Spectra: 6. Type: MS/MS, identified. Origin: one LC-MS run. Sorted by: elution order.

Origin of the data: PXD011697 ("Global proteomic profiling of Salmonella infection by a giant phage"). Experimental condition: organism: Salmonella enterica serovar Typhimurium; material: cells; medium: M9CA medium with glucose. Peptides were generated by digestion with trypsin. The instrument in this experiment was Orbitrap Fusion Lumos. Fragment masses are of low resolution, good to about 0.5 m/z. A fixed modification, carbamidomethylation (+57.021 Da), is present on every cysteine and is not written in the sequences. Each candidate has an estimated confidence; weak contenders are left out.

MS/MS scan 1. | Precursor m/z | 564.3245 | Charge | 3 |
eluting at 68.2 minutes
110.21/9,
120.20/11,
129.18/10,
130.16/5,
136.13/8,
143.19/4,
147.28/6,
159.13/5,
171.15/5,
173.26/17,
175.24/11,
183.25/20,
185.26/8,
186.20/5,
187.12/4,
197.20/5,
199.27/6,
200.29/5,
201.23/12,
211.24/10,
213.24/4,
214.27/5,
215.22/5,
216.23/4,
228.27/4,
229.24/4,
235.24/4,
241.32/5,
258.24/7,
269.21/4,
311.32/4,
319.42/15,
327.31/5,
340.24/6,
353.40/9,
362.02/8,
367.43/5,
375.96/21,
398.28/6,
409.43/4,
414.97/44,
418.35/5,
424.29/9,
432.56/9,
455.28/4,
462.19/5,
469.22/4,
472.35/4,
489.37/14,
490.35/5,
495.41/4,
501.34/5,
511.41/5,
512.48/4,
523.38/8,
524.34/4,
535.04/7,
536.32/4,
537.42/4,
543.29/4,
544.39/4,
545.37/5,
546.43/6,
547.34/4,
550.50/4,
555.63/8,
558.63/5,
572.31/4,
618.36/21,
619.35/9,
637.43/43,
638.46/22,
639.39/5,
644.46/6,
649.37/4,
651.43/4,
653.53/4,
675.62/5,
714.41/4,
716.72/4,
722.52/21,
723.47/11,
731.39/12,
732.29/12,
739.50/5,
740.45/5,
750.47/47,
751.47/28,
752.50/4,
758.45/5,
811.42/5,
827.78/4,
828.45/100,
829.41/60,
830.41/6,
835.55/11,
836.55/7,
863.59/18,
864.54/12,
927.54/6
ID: GRPIVNLLPLEANER
Certainty: very high, 99%
Chemical formula: C74H127N23O22 | Monoisotopic mass: 1689.9526 Da
Annotation: 175.24 y1 | 489.37 y4 | 618.36 y5 | 731.39 y6 | 828.45 y7 | 414.97 y7^2 | 739.50 y13^2 | 311.32 b3 | 424.29 b4 | 523.38 b5 | 319.42 b6^2 | 750.47 b7 | 375.96 b7^2 | 863.59 b8 | 432.56 b8^2 | 714.41 y6-NH3 | 637.43 b6 or b12^2 | 490.35 y4 13C | 619.35 y5 13C | 751.47 b7 13C | 829.41 y7 13C | 864.54 b8 13C

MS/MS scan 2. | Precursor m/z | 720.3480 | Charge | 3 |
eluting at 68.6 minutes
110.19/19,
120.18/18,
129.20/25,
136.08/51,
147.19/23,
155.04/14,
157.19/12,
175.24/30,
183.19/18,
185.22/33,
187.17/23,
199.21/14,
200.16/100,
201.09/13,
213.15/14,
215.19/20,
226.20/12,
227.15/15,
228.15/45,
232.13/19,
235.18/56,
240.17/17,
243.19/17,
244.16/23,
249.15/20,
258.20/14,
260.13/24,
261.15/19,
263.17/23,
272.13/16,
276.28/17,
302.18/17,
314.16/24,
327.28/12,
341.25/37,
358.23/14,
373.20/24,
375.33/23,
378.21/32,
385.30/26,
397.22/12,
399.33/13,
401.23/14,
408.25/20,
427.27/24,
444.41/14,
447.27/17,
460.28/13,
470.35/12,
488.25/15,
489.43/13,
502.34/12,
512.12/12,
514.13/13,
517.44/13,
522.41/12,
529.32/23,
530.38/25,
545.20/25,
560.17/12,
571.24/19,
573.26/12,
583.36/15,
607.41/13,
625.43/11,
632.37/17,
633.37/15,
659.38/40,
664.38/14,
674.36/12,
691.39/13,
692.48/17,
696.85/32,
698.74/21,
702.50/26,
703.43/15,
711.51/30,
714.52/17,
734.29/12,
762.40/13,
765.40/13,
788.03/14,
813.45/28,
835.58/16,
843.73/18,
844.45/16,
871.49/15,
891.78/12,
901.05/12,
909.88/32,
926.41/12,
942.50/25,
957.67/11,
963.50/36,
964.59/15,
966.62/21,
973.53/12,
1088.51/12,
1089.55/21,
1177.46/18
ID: NLIEDSTSQTQEGMHLVEK
Certainty: very high, 99%
Chemical formula: C89H147N25O35S | Monoisotopic mass: 2158.0212 Da
Annotation: 147.19 y1 | 276.28 y2 | 375.33 y3 | 488.25 y4 | 625.43 y5 | 813.45 y7 | 788.03 y14^2 | 909.88 y16^2 | 966.62 y17^2 | 228.15 b2 | 341.25 b3 | 1089.55 b10 | 545.20 b10^2 | 702.50 b13^2 | 258.20 y2-H2O | 200.16 a2 | 470.35 b4 or y4-H2O | 942.50 y8 or b17^2 | 714.52 precursor-H2O^3 | 110.19 Imm-H

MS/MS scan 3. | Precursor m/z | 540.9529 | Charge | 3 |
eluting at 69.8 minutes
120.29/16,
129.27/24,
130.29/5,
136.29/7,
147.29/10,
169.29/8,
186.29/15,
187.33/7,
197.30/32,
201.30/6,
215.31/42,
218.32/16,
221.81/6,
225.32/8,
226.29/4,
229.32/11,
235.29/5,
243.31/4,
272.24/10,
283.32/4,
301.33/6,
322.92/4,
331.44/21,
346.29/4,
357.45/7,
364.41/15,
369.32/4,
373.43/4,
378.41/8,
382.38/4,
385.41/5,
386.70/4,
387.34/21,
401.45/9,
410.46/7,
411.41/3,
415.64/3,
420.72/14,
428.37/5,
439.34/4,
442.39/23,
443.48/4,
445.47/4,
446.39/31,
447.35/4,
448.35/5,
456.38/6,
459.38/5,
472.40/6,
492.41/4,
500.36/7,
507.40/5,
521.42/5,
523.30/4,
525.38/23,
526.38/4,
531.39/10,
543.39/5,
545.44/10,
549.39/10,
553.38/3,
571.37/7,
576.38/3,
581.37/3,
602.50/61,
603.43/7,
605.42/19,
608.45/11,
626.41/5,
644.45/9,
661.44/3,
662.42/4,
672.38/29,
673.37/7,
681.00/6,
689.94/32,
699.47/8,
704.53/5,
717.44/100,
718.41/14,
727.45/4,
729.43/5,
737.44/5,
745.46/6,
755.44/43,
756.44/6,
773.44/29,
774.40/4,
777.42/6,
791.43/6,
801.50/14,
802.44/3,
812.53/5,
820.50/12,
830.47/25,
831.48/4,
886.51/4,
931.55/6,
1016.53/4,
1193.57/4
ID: EIGKDFTLDGVDLAK
Certainty: very high, 99%
Chemical formula: C72H117N17O25 | Monoisotopic mass: 1619.8407 Da
Annotation: 147.29 y1 | 218.32 y2 | 331.44 y3 | 446.39 y4 | 545.44 y5 | 602.50 y6 | 717.44 y7 | 830.47 y8 | 931.55 y9 | 661.44 y12^2 | 689.94 y13^2 | 243.31 b2 | 543.39 b5 | 791.43 b7 | 129.27 y1-H2O | 699.47 y7-H2O | 225.32 b2-H2O | 525.38 b5-H2O | 672.38 b6-H2O | 773.44 b7-H2O | 387.34 b7-H2O^2 | 215.31 a2 | 272.24 a3 or b5^2 | 120.29 Imm-F | 447.35 y4 13C | 603.43 y6 13C | 718.41 y7 13C | 774.40 b7-H2O 13C | 831.48 y8 13C

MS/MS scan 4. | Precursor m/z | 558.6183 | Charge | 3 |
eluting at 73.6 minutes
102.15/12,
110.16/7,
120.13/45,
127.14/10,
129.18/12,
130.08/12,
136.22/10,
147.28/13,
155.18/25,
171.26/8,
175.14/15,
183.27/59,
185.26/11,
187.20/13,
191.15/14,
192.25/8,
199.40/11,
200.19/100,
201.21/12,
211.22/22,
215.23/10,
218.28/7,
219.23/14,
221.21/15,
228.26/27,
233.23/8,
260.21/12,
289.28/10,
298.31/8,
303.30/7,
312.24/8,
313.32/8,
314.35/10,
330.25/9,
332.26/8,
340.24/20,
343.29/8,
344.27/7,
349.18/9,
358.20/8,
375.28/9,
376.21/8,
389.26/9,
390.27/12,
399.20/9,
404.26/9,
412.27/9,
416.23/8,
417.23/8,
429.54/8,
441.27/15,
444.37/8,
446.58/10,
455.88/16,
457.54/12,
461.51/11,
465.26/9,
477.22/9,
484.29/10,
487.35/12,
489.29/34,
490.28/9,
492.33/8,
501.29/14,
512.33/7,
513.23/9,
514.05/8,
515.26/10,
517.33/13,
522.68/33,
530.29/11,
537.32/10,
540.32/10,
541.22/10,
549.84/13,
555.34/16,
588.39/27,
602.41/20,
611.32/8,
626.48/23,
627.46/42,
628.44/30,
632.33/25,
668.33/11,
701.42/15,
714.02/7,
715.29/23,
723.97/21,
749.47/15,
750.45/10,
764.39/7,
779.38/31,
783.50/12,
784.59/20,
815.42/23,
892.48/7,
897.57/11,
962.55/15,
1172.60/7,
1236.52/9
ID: NLPIETNIM[Oxidation]DLDAAK
Certainty: very high, 99%
Chemical formula: C71H120N18O26S | Monoisotopic mass: 1672.8342 Da
Annotation: 147.28 y1 | 218.28 y2 | 289.28 y3 | 404.26 y4 | 517.33 y5 | 632.33 y6 | 779.38 y7 | 390.27 y7^2 | 892.48 y8 | 1236.52 y11 | 723.97 y13^2 | 228.26 b2 | 668.33 b6 | 200.19 a2 or y2-H2O

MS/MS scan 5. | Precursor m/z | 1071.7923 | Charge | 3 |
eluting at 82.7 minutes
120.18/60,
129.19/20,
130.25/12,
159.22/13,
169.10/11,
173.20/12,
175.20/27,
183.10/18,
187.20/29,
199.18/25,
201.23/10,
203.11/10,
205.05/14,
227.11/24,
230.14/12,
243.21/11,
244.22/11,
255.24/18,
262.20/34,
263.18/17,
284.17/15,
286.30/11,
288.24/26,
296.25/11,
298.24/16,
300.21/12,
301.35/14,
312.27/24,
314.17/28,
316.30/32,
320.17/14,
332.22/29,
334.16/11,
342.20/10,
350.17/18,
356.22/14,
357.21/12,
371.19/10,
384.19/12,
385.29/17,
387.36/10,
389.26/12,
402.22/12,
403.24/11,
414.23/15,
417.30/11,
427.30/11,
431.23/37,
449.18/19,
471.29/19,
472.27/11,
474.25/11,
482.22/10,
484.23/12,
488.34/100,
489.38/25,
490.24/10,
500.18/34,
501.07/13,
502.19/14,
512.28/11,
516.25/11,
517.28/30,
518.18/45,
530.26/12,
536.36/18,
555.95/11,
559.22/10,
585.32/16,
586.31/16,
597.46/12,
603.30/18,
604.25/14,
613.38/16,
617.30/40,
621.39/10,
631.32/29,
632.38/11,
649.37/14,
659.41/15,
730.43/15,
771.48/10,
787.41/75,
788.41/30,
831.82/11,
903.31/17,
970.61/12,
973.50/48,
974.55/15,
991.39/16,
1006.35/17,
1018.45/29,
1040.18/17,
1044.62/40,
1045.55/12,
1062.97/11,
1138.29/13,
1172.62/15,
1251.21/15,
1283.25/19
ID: EGFDSLPESSEEEDDM[Oxidation]LDKAWGLEPESR
Certainty: very high, 99%
Chemical formula: C135H201N33O56S | Monoisotopic mass: 3212.3616 Da
Annotation: 175.20 y1 | 262.20 y2 | 488.34 y4 | 617.30 y5 | 730.43 y6 | 787.41 y7 | 973.50 y8 | 1044.62 y9 | 1172.62 y10 | 1018.45 y17^2 | 1283.25 y22^2 | 187.20 b2 | 334.16 b3 | 449.18 b4 | 649.37 b6 | 244.22 y2-H2O | 471.29 y4-NH3 | 169.10 b2-H2O | 431.23 b4-H2O | 631.32 b6-H2O | 621.39 a6 | 120.18 Imm-F | 489.38 y4 13C | 632.38 b6-H2O 13C | 788.41 y7 13C | 974.55 y8 13C | 1045.55 y9 13C

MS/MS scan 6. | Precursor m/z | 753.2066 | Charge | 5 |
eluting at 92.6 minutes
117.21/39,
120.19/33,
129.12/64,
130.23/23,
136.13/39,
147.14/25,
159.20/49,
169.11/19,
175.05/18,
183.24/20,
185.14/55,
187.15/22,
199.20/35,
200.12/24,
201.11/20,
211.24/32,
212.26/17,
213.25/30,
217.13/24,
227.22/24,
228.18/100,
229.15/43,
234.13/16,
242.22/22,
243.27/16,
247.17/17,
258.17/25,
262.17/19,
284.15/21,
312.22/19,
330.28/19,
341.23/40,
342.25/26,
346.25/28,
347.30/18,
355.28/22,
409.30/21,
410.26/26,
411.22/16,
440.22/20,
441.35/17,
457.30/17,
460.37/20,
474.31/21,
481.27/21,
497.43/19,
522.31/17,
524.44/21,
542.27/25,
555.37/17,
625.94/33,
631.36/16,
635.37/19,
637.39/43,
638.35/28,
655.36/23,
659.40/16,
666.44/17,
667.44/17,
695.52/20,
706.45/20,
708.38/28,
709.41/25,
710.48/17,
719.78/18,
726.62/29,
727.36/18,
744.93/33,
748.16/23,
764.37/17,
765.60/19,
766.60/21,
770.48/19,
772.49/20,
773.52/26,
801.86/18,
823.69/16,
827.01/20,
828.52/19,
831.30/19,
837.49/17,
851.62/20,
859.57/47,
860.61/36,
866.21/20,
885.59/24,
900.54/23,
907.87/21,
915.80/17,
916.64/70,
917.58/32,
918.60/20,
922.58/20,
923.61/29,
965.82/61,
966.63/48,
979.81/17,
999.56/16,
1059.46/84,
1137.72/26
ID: VQLVETVIKPALAQGVWVIGDRHDLSTQAYQGGGR
Certainty: very high, 99%
Chemical formula: C167H269N49O50 | Monoisotopic mass: 3761.0013 Da
Annotation: 175.05 y1 | 346.25 y4 | 474.31 y5 | 637.39 y6 | 708.38 y7 | 1137.72 y11 | 859.57 y16^2 | 965.82 y18^2 | 228.18 b2 | 341.23 b3 | 440.22 b4 | 457.30 y5-NH3 | 136.13 Imm-Y | 159.20 Imm-W